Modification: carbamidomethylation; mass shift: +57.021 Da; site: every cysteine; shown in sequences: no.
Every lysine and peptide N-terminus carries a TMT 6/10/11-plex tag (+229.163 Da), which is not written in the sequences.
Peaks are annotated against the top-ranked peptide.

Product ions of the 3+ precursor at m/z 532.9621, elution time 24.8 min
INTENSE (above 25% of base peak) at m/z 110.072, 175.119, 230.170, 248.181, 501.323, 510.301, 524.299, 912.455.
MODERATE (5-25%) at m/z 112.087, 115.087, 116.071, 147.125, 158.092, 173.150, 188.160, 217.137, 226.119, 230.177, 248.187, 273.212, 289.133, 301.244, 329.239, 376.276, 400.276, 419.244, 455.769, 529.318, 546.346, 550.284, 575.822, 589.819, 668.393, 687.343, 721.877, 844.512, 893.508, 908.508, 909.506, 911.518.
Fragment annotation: 230.170 [cleaved tag], 110.072 [immonium H], 175.119 [y1], 501.323 [a3], 912.455 [y7], 524.299 [b7(2+)], 668.393 [b4-17], 687.343 [y5], 400.276 [b2], 550.284 [y4], 329.239 [b1], 529.318 [b3], 589.819 [b8(2+)], 158.092 [y1-17], 301.244 [a1], 112.087 [immonium R-17], 419.244 [y3], 289.133 [y2-17], 893.508 [b6-17], 455.769 [b6(2+)], 226.119 [int PQ]
Best candidate: VAERPQHMLMR
Confidence: 99%
Modified residues: only the fixed ones; Theoretical neutral mass: 1595.8591 Da; Mass error: +3.3 ppm; Intensity explained: 67%; From protein: Ribonucleoside-diphosphate reductase large subunit (RRM1, P23921); Order not fixed by the main ion series: P5-Q6, L9-M10

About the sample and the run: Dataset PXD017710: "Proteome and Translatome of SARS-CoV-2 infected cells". Taxon: Homo sapiens. The sample: run type: fraction series; material: cells; fraction: 5. The digest was prepared with trypsin. Spectra were recorded on Q Exactive HF using HCD fragmentation.